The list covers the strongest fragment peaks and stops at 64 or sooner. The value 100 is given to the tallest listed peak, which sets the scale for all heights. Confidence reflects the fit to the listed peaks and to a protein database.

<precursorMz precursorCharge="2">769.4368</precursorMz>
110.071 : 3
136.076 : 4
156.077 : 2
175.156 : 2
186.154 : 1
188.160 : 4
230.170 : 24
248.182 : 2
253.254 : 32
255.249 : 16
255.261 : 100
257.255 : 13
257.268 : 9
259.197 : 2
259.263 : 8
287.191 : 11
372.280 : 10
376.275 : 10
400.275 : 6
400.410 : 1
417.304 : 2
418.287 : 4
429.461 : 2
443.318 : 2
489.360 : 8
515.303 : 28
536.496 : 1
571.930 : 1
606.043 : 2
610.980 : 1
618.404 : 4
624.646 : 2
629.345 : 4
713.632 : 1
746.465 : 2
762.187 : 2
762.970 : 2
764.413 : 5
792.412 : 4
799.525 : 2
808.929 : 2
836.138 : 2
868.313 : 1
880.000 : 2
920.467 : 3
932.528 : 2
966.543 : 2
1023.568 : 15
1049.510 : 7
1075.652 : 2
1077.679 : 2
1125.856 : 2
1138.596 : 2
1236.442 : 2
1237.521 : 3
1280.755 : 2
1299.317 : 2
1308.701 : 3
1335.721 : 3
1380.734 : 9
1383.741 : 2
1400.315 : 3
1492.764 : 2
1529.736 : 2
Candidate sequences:
  (tmt)-GLN(deam)GGYQEIK(tmt) [secure, 99%]
Modifications: a TMT 6/10/11-plex tag on the N-terminus, deamidation on N3 and a TMT 6/10/11-plex tag on K10
Calculated monoisotopic mass: 1536.8554 Da
Mass error: +2.4 ppm
Intensity explained: 36%
Backbone bonds with an ion: 9 of 9
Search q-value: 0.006
Protein: Vitelline membrane outer layer 1-like protein (MGAL_10B064031, A0A8B6E1P9)
Position in protein: 147-156
Taxon: Mytilus galloprovincialis
Stretches of unproven order: none
Ion assignments:
- Y immonium, 136.08
- intact tag, 230.17
- a1, 259.20
- b1, 287.19
- a2, 372.28
- y1, 376.28
- b2, 400.28
- y2, 489.36
- b3, 515.30
- y3, 618.40
- b5, 629.35
- y4, 746.47
- a6, 764.41
- b6, 792.41
- b7, 920.47
- y6, 966.54
- y7, 1023.57
- b8, 1049.51
- y8, 1138.60

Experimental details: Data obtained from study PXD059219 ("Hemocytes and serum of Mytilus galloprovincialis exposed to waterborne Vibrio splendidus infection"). The specimen is from Mytilus galloprovincialis. Proteolysis was carried out with trypsin. The measurements were made on LTQ Orbitrap Elite.